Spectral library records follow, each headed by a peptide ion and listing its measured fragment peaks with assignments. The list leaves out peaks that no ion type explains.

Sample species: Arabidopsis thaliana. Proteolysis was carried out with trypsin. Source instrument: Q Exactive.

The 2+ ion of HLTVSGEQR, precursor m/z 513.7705
72.082/21% = V immonium
74.061/5% = T immonium
84.045/8% = E-H2O immonium
86.097/16% = L/I immonium
101.071/4% = Q immonium
102.055/8% = E immonium
110.072/100% = H immonium
112.087/4% = R-NH3 immonium
173.129/5% = internal TV-CO
175.119/18% = y1
201.123/2% = internal TV
223.155/56% = a2
251.150/44% = b2
286.152/3% = y2-NH3
303.178/14% = y2
576.273/3% = y5
675.344/9% = y6
758.386/4% = y7-H2O
776.389/50% = y7
889.473/17% = y8
ID confidence: 99%